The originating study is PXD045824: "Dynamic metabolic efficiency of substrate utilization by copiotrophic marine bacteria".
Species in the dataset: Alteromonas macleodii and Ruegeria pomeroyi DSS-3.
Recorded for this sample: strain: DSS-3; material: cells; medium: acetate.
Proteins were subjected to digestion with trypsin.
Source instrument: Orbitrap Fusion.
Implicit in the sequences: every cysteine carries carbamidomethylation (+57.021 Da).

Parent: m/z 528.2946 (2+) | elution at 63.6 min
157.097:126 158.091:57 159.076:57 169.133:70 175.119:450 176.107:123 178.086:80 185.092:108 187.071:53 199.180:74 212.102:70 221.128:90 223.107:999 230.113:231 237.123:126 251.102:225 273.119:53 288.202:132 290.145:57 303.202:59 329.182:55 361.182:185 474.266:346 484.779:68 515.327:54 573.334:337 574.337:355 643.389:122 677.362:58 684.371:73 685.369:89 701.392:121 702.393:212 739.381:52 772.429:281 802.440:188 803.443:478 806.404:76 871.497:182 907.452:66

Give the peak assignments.
- 175.12: y1
- 288.20: y2
- 515.33: y4
- 643.39: y5
- 772.43: y6
- 871.50: y7
- 484.78: y8^2+
- 185.09: b2
- 158.09: y1-NH3
- 157.10: a2

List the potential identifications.
SPVEQNILR (secure, 99%)

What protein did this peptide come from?
NAD(P) transhydrogenase subunit beta (pntB, Q5LPM9, Ruegeria pomeroyi), residues 134 to 142.